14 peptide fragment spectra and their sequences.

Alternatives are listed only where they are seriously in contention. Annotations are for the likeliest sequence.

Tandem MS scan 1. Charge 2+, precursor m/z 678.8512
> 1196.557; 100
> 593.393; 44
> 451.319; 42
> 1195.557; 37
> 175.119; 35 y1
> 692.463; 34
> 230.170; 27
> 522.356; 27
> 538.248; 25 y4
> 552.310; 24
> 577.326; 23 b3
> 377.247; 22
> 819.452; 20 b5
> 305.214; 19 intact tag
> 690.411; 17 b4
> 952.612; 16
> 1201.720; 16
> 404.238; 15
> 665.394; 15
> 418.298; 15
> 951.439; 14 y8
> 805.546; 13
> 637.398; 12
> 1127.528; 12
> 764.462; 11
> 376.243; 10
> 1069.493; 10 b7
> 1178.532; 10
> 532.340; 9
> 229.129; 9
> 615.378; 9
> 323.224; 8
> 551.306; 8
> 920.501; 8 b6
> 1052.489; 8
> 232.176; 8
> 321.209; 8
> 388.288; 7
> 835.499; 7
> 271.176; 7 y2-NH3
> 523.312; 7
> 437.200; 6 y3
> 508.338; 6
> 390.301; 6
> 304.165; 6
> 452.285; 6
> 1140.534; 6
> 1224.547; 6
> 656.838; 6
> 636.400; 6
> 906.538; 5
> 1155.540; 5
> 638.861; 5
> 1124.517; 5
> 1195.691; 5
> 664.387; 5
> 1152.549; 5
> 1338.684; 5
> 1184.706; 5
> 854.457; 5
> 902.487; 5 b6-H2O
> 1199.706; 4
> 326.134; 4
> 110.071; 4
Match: [+304.2071]-TGNLETC[+45.9877]LR - very likely

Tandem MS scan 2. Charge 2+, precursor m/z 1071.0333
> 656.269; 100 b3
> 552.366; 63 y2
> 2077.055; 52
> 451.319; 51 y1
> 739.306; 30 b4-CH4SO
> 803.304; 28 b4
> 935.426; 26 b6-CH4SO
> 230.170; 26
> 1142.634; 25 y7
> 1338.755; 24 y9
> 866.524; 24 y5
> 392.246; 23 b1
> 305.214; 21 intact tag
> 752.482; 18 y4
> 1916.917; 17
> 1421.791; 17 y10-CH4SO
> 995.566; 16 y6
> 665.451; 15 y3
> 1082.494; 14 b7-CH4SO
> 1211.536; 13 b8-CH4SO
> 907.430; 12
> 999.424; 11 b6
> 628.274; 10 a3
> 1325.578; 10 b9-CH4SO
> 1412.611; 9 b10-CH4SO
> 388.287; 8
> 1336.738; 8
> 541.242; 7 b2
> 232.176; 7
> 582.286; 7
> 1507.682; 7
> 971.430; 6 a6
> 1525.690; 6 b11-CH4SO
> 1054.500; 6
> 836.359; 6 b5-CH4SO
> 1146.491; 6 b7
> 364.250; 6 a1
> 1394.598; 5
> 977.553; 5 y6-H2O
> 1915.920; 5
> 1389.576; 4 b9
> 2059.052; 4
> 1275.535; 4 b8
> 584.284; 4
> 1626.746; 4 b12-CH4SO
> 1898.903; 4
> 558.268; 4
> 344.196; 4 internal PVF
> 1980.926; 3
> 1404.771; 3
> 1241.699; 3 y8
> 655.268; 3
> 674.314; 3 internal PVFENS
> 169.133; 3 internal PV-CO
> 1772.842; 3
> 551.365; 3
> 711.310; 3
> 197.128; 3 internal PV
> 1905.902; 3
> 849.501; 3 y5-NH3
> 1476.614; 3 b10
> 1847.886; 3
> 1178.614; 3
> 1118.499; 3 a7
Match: [+304.2071]-SC[+45.9877]DM[+15.9949]PVFENSITK[+304.2071] - very likely

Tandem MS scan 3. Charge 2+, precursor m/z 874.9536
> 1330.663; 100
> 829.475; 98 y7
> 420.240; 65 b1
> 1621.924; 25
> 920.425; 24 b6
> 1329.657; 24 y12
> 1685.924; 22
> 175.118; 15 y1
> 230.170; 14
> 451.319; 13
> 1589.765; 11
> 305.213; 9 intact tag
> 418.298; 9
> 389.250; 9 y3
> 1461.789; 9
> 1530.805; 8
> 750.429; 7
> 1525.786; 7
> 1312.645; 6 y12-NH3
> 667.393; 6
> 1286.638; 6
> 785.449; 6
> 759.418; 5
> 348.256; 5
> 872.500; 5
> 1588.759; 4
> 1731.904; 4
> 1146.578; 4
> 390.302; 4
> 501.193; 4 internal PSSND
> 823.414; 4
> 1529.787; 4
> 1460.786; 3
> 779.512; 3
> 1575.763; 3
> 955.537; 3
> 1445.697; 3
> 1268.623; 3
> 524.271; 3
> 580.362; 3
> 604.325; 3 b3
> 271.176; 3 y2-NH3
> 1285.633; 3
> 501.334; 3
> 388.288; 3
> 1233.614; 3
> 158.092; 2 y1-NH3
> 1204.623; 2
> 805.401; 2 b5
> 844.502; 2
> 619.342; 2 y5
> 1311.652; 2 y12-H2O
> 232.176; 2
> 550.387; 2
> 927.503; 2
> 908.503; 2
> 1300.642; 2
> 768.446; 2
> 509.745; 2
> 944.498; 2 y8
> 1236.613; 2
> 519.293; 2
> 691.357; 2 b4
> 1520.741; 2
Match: [TMTpro]-DPSSNDPLTETIR - near certain

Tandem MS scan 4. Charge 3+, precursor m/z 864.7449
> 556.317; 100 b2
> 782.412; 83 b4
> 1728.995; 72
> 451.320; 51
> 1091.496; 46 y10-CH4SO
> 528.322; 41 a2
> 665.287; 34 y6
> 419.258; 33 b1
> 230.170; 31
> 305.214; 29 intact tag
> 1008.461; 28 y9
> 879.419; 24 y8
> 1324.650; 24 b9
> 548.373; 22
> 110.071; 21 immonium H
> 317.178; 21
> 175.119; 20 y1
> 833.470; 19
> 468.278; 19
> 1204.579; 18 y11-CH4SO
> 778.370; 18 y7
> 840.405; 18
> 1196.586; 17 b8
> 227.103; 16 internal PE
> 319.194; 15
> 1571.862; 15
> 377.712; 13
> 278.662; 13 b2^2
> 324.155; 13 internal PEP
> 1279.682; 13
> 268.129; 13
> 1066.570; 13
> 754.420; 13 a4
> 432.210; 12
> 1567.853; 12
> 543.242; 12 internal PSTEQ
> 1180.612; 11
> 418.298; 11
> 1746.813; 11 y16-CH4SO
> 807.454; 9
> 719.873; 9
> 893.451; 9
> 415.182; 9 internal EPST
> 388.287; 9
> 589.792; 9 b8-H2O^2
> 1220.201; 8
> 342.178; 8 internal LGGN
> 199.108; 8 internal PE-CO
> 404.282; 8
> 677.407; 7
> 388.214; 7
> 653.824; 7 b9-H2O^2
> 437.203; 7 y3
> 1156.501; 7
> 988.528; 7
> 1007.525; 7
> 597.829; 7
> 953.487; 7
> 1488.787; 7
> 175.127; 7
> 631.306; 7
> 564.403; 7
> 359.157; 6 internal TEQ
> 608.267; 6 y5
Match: [+304.2071]-NHPEPSTEQIM[+15.9949]ETLGGNLC[+45.9877]R - very likely

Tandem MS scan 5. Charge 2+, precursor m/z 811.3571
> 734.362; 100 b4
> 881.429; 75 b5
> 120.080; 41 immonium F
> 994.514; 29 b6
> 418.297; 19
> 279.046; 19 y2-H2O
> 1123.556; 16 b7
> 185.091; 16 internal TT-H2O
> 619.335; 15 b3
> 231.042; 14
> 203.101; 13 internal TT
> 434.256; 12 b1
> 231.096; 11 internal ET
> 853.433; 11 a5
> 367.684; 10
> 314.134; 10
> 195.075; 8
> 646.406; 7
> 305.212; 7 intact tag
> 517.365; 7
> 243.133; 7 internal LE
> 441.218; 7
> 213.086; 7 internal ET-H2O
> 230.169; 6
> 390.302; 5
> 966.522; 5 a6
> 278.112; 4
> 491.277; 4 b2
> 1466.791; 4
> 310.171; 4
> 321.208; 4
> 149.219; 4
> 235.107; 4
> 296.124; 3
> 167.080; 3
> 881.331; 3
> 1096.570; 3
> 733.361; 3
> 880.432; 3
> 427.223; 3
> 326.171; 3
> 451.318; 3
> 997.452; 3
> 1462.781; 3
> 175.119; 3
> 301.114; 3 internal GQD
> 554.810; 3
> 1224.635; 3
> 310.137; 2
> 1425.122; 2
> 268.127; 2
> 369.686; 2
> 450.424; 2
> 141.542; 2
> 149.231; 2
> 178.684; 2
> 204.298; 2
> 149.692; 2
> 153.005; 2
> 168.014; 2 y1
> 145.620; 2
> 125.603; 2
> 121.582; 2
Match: [+304.2071]-EGQDFLETTEC[+45.9877] - very likely

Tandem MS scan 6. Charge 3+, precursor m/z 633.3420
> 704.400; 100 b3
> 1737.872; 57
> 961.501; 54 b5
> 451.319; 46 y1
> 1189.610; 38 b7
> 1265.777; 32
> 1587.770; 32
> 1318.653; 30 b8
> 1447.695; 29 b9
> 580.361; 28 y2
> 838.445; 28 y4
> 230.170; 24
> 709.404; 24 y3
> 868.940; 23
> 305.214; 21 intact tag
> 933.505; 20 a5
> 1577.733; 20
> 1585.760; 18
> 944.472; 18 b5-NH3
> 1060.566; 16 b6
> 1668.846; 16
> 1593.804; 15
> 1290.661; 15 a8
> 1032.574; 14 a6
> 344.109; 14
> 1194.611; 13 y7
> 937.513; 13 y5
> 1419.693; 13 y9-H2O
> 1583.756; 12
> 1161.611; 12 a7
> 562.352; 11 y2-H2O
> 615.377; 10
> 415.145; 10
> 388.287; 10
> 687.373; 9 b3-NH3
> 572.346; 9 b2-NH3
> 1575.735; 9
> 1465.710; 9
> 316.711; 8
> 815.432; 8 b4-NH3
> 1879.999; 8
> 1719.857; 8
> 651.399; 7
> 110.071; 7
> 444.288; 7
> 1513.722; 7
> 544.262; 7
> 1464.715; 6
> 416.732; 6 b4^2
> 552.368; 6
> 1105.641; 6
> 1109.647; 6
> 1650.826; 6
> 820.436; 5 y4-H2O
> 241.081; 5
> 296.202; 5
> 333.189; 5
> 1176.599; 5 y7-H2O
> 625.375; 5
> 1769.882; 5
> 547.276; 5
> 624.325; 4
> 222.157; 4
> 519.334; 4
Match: [TMTpro]-RQDQEVEEEK[TMTpro] - near certain

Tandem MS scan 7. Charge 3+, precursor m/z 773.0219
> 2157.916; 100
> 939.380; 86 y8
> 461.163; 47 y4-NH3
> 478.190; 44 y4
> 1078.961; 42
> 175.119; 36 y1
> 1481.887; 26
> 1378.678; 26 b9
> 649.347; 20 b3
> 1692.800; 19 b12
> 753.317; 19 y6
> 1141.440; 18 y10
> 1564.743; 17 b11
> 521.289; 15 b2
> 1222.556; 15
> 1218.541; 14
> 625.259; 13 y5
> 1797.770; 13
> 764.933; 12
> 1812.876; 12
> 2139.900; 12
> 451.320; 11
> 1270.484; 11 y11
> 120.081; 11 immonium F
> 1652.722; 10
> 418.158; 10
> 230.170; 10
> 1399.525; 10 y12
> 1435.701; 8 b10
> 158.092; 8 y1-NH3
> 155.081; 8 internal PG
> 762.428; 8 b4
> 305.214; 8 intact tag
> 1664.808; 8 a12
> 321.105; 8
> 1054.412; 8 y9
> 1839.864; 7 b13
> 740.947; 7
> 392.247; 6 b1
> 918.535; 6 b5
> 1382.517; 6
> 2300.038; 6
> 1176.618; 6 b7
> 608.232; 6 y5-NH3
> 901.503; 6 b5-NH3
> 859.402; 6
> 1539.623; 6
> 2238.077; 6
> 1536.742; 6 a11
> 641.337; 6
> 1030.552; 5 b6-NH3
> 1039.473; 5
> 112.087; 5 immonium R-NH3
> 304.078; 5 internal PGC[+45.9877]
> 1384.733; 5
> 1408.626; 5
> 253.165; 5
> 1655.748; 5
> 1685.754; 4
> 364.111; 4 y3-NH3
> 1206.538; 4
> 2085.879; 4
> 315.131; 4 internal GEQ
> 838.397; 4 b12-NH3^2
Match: [+304.2071]-SEQLREESDGEQFPGC[+45.9877]R - very likely

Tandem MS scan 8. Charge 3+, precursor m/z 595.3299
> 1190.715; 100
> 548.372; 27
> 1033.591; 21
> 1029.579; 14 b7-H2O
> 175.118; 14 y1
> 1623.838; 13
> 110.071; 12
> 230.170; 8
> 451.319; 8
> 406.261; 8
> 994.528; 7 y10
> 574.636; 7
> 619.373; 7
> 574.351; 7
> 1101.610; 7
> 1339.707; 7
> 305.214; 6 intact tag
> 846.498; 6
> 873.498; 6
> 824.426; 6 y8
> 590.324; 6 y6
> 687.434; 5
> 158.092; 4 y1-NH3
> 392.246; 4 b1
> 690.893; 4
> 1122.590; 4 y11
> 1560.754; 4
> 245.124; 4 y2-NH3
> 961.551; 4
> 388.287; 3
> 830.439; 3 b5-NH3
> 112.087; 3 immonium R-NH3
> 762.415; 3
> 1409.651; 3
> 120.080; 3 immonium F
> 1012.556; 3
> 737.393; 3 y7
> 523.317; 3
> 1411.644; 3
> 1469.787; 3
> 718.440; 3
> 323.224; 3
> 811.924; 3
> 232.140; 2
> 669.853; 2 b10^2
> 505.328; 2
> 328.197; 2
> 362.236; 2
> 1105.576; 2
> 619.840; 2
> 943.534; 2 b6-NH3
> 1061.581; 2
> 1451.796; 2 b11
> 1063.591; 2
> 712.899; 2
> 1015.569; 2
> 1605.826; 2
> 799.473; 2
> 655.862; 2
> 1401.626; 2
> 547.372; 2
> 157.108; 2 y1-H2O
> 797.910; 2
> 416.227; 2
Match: [TMTpro]-SNRQGLSFGSLASR - near certain

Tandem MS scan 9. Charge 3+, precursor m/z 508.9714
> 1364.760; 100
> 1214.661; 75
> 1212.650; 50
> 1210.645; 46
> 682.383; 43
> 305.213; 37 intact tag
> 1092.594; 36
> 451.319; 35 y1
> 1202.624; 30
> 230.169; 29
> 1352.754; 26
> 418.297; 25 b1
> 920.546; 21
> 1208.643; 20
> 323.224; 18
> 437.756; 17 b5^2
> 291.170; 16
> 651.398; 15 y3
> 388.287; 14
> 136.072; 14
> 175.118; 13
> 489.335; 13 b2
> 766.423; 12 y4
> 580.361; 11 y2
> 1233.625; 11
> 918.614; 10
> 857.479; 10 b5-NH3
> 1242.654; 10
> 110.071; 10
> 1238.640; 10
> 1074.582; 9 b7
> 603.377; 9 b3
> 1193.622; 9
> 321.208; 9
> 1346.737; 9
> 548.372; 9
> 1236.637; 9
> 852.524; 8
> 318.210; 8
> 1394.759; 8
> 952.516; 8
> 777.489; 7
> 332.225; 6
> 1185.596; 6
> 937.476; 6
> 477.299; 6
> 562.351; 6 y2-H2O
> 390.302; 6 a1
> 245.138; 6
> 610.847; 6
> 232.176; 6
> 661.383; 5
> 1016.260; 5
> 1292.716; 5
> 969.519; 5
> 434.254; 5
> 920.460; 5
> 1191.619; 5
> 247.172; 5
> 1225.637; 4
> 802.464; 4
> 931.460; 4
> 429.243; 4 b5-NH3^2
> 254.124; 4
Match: [TMTpro]-IANRDAEK[TMTpro] - near certain

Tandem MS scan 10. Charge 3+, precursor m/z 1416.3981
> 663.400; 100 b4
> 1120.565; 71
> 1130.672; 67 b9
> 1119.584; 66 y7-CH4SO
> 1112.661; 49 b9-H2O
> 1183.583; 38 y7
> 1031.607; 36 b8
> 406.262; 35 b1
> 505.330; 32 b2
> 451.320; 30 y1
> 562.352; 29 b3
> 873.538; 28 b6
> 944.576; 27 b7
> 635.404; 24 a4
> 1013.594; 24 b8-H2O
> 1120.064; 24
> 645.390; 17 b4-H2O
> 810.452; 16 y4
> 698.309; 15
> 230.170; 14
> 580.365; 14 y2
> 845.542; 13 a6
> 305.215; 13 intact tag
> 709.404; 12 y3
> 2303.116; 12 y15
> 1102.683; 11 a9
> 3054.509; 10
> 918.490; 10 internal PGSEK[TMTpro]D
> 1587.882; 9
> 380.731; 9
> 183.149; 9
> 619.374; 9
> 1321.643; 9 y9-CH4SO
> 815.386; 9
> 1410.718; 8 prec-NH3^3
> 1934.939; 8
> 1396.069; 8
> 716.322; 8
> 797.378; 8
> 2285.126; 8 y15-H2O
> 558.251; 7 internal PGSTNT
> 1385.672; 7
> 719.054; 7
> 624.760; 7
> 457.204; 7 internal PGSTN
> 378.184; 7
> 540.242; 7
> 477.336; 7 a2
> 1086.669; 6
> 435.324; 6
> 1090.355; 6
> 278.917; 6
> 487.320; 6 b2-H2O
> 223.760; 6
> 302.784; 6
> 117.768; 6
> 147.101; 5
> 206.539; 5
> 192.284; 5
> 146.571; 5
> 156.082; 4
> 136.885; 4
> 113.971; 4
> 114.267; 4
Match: [TMTpro]-TVGTPIASVPGSTNTGTVPGSEK[TMTpro]DSDPM[Oxidation]ETEEK[TMTpro] - very likely

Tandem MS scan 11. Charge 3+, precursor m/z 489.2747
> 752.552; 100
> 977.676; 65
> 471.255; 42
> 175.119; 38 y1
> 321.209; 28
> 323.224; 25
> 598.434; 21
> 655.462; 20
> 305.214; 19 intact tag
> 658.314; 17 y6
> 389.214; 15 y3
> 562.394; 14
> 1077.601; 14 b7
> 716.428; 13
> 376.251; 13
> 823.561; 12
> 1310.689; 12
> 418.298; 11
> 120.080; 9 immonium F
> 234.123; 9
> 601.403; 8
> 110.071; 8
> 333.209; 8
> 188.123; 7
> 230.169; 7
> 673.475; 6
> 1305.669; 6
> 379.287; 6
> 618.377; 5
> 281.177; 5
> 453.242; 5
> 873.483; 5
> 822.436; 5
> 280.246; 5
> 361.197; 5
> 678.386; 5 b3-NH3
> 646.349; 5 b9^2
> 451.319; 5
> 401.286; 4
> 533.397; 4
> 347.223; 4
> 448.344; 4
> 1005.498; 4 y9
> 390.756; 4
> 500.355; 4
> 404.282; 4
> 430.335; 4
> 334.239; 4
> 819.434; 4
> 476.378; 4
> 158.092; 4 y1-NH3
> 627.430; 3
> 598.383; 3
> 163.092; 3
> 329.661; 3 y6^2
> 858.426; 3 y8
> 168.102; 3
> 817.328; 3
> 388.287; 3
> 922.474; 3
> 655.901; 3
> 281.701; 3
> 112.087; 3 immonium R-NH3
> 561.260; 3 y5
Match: [TMTpro]-RFSLPGDVDR - near certain

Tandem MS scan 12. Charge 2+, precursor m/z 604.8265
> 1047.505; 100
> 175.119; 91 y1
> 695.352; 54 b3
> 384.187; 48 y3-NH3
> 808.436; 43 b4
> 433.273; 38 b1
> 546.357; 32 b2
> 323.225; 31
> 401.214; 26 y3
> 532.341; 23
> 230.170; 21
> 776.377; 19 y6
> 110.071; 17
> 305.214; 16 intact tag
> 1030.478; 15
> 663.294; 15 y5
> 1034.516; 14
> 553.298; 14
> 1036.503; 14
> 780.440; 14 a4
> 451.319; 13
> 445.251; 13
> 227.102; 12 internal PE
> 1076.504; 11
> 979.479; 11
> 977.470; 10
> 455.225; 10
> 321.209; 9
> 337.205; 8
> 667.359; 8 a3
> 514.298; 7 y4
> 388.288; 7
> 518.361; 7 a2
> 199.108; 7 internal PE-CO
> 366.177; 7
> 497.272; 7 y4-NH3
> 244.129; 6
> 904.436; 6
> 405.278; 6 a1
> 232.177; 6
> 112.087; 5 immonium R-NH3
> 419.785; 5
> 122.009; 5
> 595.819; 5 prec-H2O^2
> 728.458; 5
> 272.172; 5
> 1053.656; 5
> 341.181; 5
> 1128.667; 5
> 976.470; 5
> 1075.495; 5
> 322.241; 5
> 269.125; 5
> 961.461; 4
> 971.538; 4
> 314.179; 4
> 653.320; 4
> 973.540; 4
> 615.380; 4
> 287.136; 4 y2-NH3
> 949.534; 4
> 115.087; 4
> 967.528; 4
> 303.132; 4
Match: [+304.2071]-QIC[+45.9877]LPER - very likely

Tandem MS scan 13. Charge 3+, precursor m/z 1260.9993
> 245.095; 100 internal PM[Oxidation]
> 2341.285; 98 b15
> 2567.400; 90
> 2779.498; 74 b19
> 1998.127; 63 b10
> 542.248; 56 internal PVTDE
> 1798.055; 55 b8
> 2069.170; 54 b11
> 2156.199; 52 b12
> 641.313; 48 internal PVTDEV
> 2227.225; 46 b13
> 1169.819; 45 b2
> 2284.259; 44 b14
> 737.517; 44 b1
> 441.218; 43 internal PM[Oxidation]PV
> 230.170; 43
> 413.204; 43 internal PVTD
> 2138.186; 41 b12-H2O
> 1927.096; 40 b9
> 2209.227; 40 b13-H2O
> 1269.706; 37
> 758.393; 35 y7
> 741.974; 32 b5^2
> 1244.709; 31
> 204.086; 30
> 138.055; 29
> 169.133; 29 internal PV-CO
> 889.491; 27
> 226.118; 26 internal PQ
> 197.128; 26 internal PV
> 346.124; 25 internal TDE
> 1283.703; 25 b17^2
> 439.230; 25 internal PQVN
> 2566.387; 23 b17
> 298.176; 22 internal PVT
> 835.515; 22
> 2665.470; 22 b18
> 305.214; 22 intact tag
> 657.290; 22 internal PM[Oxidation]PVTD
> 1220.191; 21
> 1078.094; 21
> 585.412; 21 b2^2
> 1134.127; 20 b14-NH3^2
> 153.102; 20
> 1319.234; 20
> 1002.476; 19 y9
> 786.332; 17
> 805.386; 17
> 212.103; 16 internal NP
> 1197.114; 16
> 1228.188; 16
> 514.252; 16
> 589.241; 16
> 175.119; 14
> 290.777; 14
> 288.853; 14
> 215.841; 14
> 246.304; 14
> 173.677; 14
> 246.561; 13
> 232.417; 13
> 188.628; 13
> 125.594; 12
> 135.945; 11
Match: [TMTpro]-K[TMTpro]K[TMTpro]PSEGEEEAASAGGPQVNPM[Oxidation]PVTDEVV - near certain

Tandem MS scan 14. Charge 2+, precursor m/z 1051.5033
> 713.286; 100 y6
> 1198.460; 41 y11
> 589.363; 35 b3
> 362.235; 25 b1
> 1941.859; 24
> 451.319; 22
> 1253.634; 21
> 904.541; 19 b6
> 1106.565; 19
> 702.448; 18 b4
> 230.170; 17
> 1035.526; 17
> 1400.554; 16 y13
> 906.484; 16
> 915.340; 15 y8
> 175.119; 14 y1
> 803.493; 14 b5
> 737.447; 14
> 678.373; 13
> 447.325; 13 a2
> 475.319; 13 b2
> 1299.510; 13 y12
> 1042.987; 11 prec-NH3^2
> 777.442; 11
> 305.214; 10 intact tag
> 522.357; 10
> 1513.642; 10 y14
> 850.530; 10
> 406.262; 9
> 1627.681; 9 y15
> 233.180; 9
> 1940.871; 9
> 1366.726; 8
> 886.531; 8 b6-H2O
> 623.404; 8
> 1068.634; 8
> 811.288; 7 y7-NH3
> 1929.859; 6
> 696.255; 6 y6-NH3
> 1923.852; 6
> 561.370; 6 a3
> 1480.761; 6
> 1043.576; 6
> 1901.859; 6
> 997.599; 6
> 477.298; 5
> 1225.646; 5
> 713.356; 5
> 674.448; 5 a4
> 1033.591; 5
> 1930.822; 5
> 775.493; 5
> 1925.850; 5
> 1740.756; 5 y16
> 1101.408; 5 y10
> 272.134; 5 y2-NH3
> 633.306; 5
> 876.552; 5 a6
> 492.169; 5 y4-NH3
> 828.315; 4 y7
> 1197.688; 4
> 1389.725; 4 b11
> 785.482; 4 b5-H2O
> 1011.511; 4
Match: [+304.2071]-GLNLTTPGESDGFC[+45.9877]ANR - very likely

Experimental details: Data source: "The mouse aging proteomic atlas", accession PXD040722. The sample material stems from Mus musculus. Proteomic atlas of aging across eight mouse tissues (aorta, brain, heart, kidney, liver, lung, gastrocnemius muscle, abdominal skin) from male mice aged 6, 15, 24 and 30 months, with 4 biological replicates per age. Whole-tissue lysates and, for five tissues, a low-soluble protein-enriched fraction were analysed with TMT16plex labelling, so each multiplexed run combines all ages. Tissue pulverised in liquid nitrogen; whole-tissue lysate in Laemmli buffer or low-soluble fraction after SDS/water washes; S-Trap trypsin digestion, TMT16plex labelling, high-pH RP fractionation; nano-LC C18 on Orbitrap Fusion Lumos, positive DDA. Peptides were produced with trypsin as the protease. Spectrometer: Orbitrap Fusion Lumos.